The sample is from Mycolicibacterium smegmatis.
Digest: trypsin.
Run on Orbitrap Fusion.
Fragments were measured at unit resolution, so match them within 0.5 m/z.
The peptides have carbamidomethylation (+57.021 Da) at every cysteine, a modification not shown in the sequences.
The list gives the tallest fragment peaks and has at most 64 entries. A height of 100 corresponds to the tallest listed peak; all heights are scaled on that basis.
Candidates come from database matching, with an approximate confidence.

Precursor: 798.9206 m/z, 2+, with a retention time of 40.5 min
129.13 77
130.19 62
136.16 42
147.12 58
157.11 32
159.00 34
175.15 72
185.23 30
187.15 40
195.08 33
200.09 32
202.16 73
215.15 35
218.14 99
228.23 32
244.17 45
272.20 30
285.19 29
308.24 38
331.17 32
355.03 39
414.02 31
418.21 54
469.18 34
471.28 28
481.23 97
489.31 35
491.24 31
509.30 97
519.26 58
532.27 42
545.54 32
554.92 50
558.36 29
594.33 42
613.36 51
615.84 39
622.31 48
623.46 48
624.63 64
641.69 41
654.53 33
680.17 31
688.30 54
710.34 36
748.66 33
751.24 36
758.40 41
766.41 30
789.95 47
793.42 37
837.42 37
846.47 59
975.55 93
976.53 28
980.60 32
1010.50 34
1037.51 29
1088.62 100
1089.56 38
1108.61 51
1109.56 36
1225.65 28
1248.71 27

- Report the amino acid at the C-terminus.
  Residue: lysine (K).

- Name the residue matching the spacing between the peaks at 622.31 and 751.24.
  The step is 128.93; glutamate (E) has residue mass 129.04 and matches it.

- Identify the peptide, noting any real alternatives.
  SNLGHLESAAGAASLAK, probability 0.99

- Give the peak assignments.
  129.13 [y1-H2O]; 147.12 [y1]; 202.16 [b2]; 218.14 [y2]; 331.17 [y3]; 418.21 [y4]; 471.28 [y5-H2O]; 489.31 [y5]; 491.24 [b5-H2O]; 509.30 [b5]; 613.36 [y13++]; 622.31 [b6]; 688.30 [y8]; 751.24 [b7]; 789.95 [p-H2O++]; 846.47 [y10]; 975.55 [y11]; 976.53 [y11 M+1]; 1037.51 [b11]; 1088.62 [y12]; 1089.56 [y12 M+1]; 1108.61 [b12]; 1109.56 [b12 M+1]; 1225.65 [y13]; 1248.71 [b14-H2O]